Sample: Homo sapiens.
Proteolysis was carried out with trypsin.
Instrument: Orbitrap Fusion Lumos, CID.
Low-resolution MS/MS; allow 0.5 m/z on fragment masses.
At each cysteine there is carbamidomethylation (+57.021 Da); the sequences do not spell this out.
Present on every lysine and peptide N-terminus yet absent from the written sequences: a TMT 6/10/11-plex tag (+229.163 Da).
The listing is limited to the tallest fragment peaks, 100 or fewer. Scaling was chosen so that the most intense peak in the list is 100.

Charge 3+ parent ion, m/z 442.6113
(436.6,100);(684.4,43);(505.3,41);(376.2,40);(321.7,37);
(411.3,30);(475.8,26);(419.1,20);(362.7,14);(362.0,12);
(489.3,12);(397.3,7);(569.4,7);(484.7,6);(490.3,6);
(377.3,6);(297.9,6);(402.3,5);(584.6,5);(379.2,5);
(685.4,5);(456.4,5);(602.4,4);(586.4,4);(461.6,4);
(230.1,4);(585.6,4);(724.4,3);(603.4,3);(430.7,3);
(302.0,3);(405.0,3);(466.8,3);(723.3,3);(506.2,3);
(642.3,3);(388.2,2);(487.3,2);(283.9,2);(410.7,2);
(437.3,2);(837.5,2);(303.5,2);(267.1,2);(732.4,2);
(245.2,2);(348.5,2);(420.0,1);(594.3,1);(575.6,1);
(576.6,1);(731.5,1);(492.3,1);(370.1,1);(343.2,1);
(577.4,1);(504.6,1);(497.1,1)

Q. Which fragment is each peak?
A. y_3++ 321.7, y_1+ 376.2, y_1+ isotope 377.3, y_4++ 379.2, b_5++ 411.3, parent-H2O+++ 436.6, b_2+ 456.4, b_6++ 475.8, y_2-H2O+ 487.3, y_2+ 505.3, y_2+ isotope 506.2, b_3+ 569.4, y_3+ 642.3, b_4+ 684.4, b_4+ isotope 685.4

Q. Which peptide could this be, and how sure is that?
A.
1) ILLDHEK (0.90)
2) LFLEAFK (0.10)

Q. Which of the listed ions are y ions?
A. y1, y2, y3 and y4.